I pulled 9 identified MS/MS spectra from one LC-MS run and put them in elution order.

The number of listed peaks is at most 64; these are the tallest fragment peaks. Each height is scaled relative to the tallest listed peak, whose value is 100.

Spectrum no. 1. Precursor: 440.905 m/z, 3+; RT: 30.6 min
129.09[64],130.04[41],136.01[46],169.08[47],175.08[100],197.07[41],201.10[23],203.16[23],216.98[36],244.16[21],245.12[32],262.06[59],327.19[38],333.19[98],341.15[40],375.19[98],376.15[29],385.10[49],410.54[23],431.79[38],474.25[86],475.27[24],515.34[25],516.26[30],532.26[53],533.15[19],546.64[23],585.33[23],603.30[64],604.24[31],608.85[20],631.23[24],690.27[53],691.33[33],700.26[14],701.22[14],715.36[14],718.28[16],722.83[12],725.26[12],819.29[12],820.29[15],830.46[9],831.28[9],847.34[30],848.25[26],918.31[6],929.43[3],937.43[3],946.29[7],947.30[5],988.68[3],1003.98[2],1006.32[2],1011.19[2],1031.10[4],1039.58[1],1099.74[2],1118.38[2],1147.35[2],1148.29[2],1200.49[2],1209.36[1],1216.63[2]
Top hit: NNRFVSEVISR
Confidence: 99%
Could also be: none found
Mods: none; Calculated monoisotopic mass: 1319.6946 Da; Intensity explained: 52%; Bonds covered: 9 of 10; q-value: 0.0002
Annotation: 175.08 [y1], 262.06 [y2], 375.19 [y3], 474.25 [y4], 603.30 [y5], 690.27 [y6], 546.64 [y9++], 385.10 [b3], 532.26 [b4], 631.23 [b5], 718.28 [b6], 847.34 [b7], 946.29 [b8], 244.16 [y2-H2O], 245.12 [y2-NH3], 585.33 [y5-H2O], 700.26 [b6-H2O], 929.43 [b8-NH3], 201.10 [a2], 376.15 [y3 isotope], 475.27 [y4 isotope], 533.15 [b4 isotope], 604.24 [y5 isotope], 947.30 [b8 isotope]

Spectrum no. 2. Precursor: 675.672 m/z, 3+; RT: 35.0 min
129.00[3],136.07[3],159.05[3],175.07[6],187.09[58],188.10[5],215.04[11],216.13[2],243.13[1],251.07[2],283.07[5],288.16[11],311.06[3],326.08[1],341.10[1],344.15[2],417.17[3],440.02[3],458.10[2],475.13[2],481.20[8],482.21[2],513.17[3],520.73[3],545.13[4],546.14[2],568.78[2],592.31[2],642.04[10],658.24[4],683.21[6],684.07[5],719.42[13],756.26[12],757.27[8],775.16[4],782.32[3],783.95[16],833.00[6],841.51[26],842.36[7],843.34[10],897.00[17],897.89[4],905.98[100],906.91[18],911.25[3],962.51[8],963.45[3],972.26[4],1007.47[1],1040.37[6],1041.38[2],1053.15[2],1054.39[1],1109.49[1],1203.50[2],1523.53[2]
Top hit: TLEDEARTHEGQIQEIR
Confidence: 99%
Could also be: none found
Mods: none; Calculated monoisotopic mass: 2023.9923 Da; Intensity explained: 66%; Bonds covered: 13 of 16; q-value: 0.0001
Annotation: 175.07 [y1], 288.16 [y2], 417.17 [y3], 545.13 [y4], 658.24 [y5], 843.34 [y7], 972.26 [y8], 1109.49 [y9], 719.42 [y12++], 783.95 [y13++], 841.51 [y14++], 905.98 [y15++], 962.51 [y16++], 642.04 [y16+++], 215.04 [b2], 344.15 [b3], 897.00 [y15-H2O++], 187.09 [a2]

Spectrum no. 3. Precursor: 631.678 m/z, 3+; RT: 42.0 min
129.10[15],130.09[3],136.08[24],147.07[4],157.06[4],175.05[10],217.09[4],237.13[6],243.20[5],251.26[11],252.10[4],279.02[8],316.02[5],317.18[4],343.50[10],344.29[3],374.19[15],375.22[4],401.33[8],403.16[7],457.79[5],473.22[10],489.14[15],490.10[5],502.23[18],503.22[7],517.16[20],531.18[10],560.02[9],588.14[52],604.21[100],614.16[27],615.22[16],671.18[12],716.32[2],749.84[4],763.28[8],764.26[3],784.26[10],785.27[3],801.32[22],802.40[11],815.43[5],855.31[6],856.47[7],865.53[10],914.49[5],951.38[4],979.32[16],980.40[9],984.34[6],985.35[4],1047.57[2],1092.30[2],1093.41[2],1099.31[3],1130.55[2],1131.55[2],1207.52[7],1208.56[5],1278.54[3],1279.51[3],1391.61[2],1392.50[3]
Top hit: YTTRLQSEIDALKAQR
Confidence: 99%
Could also be: none found
Mods: none; Calculated monoisotopic mass: 1892.0116 Da; Intensity explained: 55%; Bonds covered: 10 of 15; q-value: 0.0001
Annotation: 175.05 [y1], 374.19 [y3], 502.23 [y4], 343.50 [y6++], 801.32 [y7], 401.33 [y7++], 914.49 [y8], 1130.55 [y10], 865.53 [y15++], 763.28 [b6], 979.32 [b8], 1092.30 [b9], 1207.52 [b10], 604.21 [b10++], 1278.54 [b11], 1391.61 [b12], 531.18 [b14+++], 157.06 [y1-H2O], 784.26 [y7-NH3], 856.47 [y15-H2O++], 237.13 [a2], 136.08 [imm Y], 375.22 [y3 isotope], 503.22 [y4 isotope], 785.27 [y7-NH3 isotope], 802.40 [y7 isotope], 980.40 [b8 isotope], 1208.56 [b10 isotope], 1279.51 [b11 isotope], 1392.50 [b12 isotope]

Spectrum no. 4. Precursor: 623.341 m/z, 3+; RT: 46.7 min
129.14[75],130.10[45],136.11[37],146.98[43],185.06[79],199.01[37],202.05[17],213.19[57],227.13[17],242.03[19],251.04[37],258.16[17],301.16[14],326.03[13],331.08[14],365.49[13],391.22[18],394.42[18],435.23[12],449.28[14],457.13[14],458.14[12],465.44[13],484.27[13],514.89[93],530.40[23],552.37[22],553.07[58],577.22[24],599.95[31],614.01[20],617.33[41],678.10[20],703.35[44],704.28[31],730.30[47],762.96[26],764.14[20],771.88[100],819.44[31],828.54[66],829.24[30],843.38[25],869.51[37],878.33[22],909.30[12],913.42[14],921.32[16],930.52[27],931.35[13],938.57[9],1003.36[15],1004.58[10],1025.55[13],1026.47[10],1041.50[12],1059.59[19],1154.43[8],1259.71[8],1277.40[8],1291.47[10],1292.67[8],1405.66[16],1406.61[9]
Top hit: IVLHNTMESLLQRGEK
Confidence: 99%
Could also be: none found
Mods: none; Calculated monoisotopic mass: 1866.9986 Da; Intensity explained: 49%; Bonds covered: 10 of 15; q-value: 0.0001; Source protein: Synaptobrevin homolog YKT6-B (ykt6-b, Q32N70)
Annotation: 146.98 [y1], 730.30 [y6], 843.38 [y7], 930.52 [y8], 1059.59 [y9], 530.40 [y9++], 1291.47 [y11], 1405.66 [y12], 703.35 [y12++], 771.88 [y13++], 514.89 [y13+++], 828.54 [y14++], 878.33 [y15++], 213.19 [b2], 326.03 [b3], 577.22 [b5], 1025.55 [b9], 913.42 [y8-NH3], 1041.50 [y9-H2O], 762.96 [y13-H2O++], 921.32 [b8-NH3], 185.06 [a2], 435.23 [a4], 931.35 [y8 isotope], 1026.47 [b9 isotope], 1406.61 [y12 isotope]

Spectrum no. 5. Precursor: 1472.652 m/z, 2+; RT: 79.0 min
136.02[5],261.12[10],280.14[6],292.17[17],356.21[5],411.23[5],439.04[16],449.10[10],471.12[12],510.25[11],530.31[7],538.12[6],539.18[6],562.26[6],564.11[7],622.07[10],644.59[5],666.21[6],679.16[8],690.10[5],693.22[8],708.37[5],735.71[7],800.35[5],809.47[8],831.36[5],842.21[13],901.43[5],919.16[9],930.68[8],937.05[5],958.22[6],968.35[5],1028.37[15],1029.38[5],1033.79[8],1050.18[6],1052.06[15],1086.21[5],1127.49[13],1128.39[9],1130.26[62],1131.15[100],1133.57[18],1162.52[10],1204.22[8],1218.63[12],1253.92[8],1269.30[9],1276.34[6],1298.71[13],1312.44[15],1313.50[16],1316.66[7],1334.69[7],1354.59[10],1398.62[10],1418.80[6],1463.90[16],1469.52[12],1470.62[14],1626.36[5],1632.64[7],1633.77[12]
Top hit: YGAFVKPQHVAVGDYPEEDYGLDDEM
Confidence: 99%
Could also be: none found
Mods: none; Calculated monoisotopic mass: 2943.2909 Da; Intensity explained: 49%; Bonds covered: 14 of 25; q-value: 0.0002; Source protein: MGC132396 protein (tbcb.S, Q3KPK1)
Annotation: 622.07 [y5], 679.16 [y6], 842.21 [y7], 1086.21 [y9], 1312.44 [y11], 1253.92 [y22++], 292.17 [b3], 439.04 [b4], 538.12 [b5], 666.21 [b6], 1028.37 [b9], 1127.49 [b10], 1354.59 [b13], 1469.52 [b14], 1632.64 [b15], 1052.06 [b19++], 1133.57 [b20++], 1218.63 [b22++], 1131.15 [y20-H2O++], 411.23 [a4], 510.25 [a5], 1029.38 [b9 isotope], 1128.39 [b10 isotope], 1470.62 [b14 isotope]

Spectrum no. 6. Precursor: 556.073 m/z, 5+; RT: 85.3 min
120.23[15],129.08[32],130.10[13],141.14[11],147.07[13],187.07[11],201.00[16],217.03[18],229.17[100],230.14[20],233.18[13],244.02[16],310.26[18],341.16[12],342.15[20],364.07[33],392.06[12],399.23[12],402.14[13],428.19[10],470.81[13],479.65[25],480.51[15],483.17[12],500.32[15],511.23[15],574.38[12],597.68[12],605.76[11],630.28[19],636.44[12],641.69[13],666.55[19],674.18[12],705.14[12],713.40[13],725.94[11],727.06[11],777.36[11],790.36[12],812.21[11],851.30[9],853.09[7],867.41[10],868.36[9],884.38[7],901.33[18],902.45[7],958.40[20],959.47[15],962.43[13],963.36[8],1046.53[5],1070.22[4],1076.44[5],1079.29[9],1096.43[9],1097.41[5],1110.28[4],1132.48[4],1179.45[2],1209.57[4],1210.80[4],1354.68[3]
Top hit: TDFFVGGESDAAEKLITQAFNHHNK
Confidence: 90%
Could also be: none found
Mods: none; Calculated monoisotopic mass: 2775.3253 Da; Intensity explained: 26%; Bonds covered: 10 of 24; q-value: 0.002
Annotation: 147.07 [y1], 867.41 [y7], 1096.43 [y9], 1209.57 [y10], 725.94 [y12++], 790.36 [y13++], 962.43 [y17++], 217.03 [b2], 364.07 [b3], 511.23 [b4], 129.08 [y1-H2O], 244.02 [y2-NH3], 1046.53 [y19-H2O++], 1179.45 [b12-H2O], 483.17 [a4], 120.23 [imm F], 1097.41 [y9 isotope]

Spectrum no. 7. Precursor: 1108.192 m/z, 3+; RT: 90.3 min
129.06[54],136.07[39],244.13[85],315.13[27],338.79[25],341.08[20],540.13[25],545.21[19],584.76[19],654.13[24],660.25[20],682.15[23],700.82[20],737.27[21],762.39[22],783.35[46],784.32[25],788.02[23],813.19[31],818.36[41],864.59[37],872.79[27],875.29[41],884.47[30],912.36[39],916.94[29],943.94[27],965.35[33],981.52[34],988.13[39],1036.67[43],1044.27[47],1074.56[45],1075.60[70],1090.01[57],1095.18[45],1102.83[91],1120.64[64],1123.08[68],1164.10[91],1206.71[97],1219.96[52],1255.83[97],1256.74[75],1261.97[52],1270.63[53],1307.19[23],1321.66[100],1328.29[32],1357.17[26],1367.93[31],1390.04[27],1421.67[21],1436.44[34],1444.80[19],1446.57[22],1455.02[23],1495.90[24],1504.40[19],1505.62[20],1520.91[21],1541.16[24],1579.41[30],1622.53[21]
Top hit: VDSENHMVGSYGPRIEDYEFLTPLEEAPK
Confidence: 90%
Could also be: none found
Mods: none; Calculated monoisotopic mass: 3321.5500 Da; Intensity explained: 32%; Bonds covered: 11 of 28; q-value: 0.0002
Annotation: 244.13 [y2], 315.13 [y3], 783.35 [y7], 884.47 [y8], 1436.44 [y12], 1255.83 [y22++], 1390.04 [y24++], 1446.57 [y25++], 545.21 [b5], 682.15 [b6], 813.19 [b7], 912.36 [b8], 943.94 [b17++], 1090.01 [b19++], 1219.96 [b21++], 1270.63 [b22++], 129.06 [y1-H2O], 1495.90 [b26-H2O++], 136.07 [imm Y], 784.32 [y7 isotope]

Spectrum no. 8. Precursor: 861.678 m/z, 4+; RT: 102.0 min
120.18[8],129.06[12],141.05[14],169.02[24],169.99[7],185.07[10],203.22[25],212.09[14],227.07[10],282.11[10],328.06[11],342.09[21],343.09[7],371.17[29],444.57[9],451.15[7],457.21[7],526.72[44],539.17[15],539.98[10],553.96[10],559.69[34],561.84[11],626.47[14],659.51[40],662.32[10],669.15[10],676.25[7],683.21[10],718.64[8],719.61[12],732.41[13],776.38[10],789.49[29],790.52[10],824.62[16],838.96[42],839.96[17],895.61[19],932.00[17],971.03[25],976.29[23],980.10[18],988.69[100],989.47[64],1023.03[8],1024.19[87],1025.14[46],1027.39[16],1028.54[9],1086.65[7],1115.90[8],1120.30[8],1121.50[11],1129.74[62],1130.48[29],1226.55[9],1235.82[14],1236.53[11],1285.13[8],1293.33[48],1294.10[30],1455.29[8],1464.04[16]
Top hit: VRREEAFPHEVINVLADAPNPDDPEDFPALA
Confidence: 99%
Could also be: none found
Mods: none; Calculated monoisotopic mass: 3442.6793 Da; Intensity explained: 47%; Bonds covered: 15 of 30; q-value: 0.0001
Annotation: 203.22 [y2], 1115.90 [y30+++], 561.84 [b9++], 626.47 [b10++], 676.25 [b11++], 732.41 [b12++], 789.49 [b13++], 838.96 [b14++], 895.61 [b15++], 988.69 [b17++], 659.51 [b17+++], 1024.19 [b18++], 683.21 [b18+++], 1129.74 [b20++], 1235.82 [b22++], 1293.33 [b23++], 976.29 [b26+++], 371.17 [y4 or b6++], 1464.04 [b26++ or b12], 120.18 [imm F]

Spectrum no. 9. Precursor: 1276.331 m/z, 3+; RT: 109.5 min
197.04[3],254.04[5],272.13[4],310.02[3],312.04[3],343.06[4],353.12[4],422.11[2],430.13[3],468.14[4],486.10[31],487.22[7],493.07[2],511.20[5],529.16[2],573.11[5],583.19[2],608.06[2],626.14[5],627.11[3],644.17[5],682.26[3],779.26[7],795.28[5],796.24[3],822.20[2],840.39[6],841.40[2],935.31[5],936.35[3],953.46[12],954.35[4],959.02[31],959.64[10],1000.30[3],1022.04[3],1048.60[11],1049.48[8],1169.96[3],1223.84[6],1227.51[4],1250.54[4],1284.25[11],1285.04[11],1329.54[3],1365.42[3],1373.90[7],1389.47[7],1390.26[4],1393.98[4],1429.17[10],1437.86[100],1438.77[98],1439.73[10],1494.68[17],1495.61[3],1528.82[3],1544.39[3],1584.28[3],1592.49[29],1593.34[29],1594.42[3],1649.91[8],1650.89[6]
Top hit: ASPSSVDPVIPPIPMNEPPPGFRDILLREGPEGFAK
Confidence: 90%
Could also be: none found
Mods: none; Calculated monoisotopic mass: 3825.9764 Da; Intensity explained: 44%; Bonds covered: 11 of 35; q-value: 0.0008; Source protein: Pyruvate carboxylase (pc.L, A0A974D4L2)
Annotation: 422.11 [y4], 1000.30 [y18++], 1048.60 [y19++], 1284.25 [y23++], 1389.47 [y25++], 1437.86 [y26++], 959.02 [y26+++], 1494.68 [y27++], 1592.49 [y29++], 1649.91 [y30++], 343.06 [b4], 430.13 [b5], 529.16 [b6], 644.17 [b7], 840.39 [b9], 953.46 [b10], 511.20 [b6-H2O], 1429.17 [y26-H2O++ or y26-NH3++], 841.40 [b9 isotope], 954.35 [b10 isotope]

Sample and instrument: The analysed material came from Xenopus laevis. Sample details: material: egg extract; extract: biotinylated H3.3 N-terminal tail peptide pull-down, streptavidin beads. Digestion: trypsin. The measurements used Orbitrap Fusion as the mass spectrometer and HCD for fragmentation. Low-resolution MS/MS; allow 0.5 m/z on fragment masses.